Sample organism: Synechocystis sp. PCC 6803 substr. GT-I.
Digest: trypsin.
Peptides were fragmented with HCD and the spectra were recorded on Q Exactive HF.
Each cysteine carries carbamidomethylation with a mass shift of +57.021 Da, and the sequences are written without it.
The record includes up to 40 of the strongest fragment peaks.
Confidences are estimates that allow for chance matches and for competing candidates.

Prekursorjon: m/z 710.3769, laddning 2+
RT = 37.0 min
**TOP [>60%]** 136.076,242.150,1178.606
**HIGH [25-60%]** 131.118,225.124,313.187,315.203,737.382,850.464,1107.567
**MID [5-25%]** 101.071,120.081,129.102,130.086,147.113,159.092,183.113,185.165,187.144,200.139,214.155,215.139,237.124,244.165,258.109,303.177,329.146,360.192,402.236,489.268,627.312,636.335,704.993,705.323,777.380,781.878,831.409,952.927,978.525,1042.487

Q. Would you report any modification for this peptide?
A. No reportable modification.

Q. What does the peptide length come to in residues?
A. 13 amino acid residues.

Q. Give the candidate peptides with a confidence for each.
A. LQAEQITFSSPAK
Probability correct: 99%

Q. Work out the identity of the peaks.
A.
- y11+, 1178.606
- b2+, 242.150
- y7+, 737.382
- y3+, 315.203
- y10+, 1107.567
- b2-NH3+, 225.124
- b3+, 313.187
- y8+, 850.464
- y9+, 978.525
- imm(Q), 101.071
- imm(F), 120.081
- y1+, 147.113
- y2-H2O+, 200.139
- y1-H2O+, 129.102
- y5+, 489.268
- internal-IT, 215.139
- internal-IT-CO, 187.144
- internal-QAE, 329.146
- y6+, 636.335
- y4+, 402.236
- y7-H2O++, 360.192
- a2+, 214.155
- internal-EQ, 258.109
- y1-NH3+, 130.086

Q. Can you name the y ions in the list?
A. y1, y3, y4, y5, y6, y7, y8, y9, y10 and y11.

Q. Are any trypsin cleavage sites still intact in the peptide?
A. None present.